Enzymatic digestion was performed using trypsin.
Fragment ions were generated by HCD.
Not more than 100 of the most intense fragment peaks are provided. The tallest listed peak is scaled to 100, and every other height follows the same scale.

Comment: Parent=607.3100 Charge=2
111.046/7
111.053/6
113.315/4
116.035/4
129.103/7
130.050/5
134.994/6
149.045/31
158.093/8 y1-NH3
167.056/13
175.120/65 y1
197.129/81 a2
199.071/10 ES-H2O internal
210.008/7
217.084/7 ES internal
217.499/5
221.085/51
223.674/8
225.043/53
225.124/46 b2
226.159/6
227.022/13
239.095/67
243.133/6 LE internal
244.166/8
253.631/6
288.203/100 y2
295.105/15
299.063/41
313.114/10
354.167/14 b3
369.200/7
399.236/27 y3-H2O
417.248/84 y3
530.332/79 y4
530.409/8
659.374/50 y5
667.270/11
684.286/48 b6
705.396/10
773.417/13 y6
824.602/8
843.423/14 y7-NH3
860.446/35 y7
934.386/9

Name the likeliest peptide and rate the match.
  (pyro)-QLESNEIEIR | 0.99